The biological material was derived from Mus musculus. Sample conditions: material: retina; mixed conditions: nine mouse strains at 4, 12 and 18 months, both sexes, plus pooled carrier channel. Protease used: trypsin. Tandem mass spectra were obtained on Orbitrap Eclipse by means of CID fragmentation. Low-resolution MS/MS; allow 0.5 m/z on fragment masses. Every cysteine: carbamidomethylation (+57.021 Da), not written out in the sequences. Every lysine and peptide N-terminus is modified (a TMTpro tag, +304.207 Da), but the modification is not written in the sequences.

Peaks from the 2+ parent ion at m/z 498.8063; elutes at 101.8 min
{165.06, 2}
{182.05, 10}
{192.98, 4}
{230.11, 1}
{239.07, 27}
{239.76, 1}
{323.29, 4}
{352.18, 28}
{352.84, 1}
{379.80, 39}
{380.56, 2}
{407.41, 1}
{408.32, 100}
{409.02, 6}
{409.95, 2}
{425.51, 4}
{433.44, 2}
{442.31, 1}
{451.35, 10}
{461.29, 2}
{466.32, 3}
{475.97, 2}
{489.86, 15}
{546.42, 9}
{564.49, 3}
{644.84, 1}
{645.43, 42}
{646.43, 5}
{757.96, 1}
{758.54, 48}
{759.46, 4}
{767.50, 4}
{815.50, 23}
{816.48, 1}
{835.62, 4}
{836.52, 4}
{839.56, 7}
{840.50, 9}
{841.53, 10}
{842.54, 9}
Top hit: GALVLGY (99%)
PTMs: only the fixed ones | Theoretical neutral mass: 995.5976 Da | Share of listed intensity explained: 50% | Cleavages seen: 5 of 6 | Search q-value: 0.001 | Organism: Mus musculus | Measured neutral mass: 995.598 Da
Peak identities: 182.05 y_1, 239.07 y_2, 352.18 y_3, 451.35 y_4, 489.86 p-H2O^2, 546.42 b_3, 564.49 y_5, 645.43 b_4, 646.43 b_4+i, 758.54 b_5, 759.46 b_5+i, 815.50 b_6, 816.48 b_6+i